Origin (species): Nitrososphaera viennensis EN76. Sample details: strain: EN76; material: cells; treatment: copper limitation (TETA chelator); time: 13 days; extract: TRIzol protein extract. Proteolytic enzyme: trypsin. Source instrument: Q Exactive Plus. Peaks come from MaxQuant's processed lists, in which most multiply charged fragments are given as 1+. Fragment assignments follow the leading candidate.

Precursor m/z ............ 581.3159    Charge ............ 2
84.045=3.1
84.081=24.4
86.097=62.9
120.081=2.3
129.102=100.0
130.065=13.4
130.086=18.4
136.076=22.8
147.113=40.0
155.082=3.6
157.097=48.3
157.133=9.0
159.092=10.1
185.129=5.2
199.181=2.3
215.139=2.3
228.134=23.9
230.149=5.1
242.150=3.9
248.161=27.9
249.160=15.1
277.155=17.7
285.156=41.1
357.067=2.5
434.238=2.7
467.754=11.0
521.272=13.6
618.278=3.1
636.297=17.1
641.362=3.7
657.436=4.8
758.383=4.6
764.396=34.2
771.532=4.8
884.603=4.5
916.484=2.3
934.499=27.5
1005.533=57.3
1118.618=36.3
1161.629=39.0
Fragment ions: 147.113 -> y1+ +K, 248.161 -> y2+ +T, 434.238 -> y3+ +W, 521.272 -> y4+ +S, 636.297 -> y5+ +D, 764.396 -> y6+ +K, 934.499 -> y8+ +GL, 467.754 -> y8++, 1005.533 -> y9+ +A, 157.097 -> b1+ +(carb)-L, 228.134 -> b2+ +A, 285.156 -> b3+ +G, 641.362 -> b6+ +LKD, 130.086 -> y1-NH3+, 230.149 -> y2-H2O+, 916.484 -> y8-H2O+, 129.102 -> a1+, 1161.629 -> parent+, 242.150 -> int. AGL, 84.081 -> K-NH3 immonium, 86.097 -> L/I immonium, 159.092 -> W immonium
Peptide call: (carb)-LAGLKDSWTK
How sure: 0.90
PTMs: carbamylation on the N-terminus
Molecular formula: C52H84N14O16
Error: -1.5 ppm
Matched intensity: 80%
Bonds covered: 9 of 9
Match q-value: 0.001
Protein match: Small ribosomal subunit protein uS5 (rps5p, A0A060HQ02)
Protein positions: 171-180
Protein's organism: Nitrososphaera viennensis
Order not shown by the fragments: none